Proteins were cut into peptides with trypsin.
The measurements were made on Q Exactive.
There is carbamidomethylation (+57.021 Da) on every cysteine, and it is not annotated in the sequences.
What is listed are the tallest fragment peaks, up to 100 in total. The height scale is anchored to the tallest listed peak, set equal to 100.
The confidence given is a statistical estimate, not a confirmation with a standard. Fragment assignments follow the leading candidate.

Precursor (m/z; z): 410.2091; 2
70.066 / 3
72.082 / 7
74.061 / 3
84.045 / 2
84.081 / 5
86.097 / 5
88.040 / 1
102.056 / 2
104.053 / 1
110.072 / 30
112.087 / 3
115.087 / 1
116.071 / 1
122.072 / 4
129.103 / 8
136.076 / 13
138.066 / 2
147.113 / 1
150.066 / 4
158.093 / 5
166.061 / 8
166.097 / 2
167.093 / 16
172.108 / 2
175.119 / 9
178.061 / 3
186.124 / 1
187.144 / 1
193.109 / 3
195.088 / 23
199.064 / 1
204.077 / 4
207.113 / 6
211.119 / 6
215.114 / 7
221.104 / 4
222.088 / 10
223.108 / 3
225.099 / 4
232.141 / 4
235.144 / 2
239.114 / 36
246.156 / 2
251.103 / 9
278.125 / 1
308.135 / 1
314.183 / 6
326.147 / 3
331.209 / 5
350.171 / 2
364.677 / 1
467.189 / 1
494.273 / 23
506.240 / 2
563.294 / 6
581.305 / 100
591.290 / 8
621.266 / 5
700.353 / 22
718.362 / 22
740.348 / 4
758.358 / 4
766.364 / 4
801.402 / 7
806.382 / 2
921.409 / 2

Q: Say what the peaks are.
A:
175.119: y1 +R
232.141: y2 +G
331.209: y3 +V
494.273: y4 +Y
581.305: y5 +S
718.362: y6 +H
239.114: b2 +TH
326.147: b3 +S
158.093: y1-17
215.114: y2-17
314.183: y3-17
563.294: y5-18
700.353: y6-18
221.104: b2-18
308.135: b3-18
74.061: a1
211.119: a2
223.108: int SY-28
225.099: int HS
251.103: int SY
350.171: int SYV
72.082: immonium V
110.072: immonium H
112.087: immonium R-17
136.076: immonium Y

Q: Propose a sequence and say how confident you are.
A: THSYVGR
Estimated confidence: 0.99

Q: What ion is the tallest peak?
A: The ion observed at m/z 581.305 is y5. It represents the last 5 residues (SYVGR), charge 1+.